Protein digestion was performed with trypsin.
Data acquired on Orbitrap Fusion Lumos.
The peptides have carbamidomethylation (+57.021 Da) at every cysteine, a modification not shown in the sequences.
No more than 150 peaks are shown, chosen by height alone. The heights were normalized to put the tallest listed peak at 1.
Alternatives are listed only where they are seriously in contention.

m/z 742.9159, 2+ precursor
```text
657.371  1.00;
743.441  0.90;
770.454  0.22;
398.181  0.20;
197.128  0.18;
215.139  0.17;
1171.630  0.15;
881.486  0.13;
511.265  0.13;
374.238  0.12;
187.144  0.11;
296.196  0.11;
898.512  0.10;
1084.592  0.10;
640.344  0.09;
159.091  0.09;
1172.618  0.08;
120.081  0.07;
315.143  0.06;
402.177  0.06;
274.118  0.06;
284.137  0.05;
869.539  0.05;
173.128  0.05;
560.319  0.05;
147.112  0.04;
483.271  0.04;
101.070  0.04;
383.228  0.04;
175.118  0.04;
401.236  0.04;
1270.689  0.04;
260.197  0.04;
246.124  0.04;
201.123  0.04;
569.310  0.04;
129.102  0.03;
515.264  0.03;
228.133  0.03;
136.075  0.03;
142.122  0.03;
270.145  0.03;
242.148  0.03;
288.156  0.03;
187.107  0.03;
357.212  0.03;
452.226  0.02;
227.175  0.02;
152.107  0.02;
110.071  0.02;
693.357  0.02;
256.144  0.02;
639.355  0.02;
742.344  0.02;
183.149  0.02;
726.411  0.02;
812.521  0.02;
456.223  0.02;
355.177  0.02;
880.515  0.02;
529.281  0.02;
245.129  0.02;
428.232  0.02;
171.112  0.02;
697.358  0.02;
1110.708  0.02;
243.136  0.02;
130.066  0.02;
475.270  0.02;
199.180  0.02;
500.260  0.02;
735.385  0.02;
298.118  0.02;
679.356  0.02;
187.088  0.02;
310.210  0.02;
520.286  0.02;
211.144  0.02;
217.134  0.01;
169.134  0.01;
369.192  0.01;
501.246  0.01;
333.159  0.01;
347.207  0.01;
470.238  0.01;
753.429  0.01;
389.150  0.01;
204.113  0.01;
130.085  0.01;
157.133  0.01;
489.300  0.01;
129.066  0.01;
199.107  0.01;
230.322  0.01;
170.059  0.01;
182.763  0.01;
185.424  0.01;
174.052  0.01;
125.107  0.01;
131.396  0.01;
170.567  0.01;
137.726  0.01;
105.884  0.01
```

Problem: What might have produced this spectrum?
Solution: LTVSWQIPWNLK
P(correct): 99%

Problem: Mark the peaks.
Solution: 657.371 y5; 770.454 y6; 398.181 PWN internal; 197.128 b2-H2O; 215.139 b2; 1171.630 y9; 881.486 y7-NH3; 511.265 IPWN internal; 374.238 y3; 187.144 a2; 296.196 b3-H2O; 898.512 y7; 1084.592 y8; 640.344 y5-NH3; 159.091 imm. W; 315.143 WQ internal; 402.177 SWQ internal; 274.118 SW internal; 284.137 PW internal; 173.128 TV-CO internal; 560.319 y4; 147.112 y1; 101.070 imm. Q; 383.228 b4-H2O; 401.236 b4; 1270.689 y10; 260.197 y2; 246.124 SW-CO internal; 201.123 TV internal; 569.310 b5-H2O; 129.102 y1-H2O; 515.264 SWQI internal; 228.133 NL internal; 270.145 TVS-H2O internal; 242.148 QI internal; 288.156 TVS internal; 187.107 VS internal; 357.212 y3-NH3; 256.144 PW-CO internal; 183.149 IP-CO internal; 211.144 IP internal; 501.246 VSWQ internal; 753.429 y6-NH3; 130.085 y1-NH3

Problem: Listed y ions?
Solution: y1, y2, y3, y4, y5, y6, y7, y8, y9 and y10.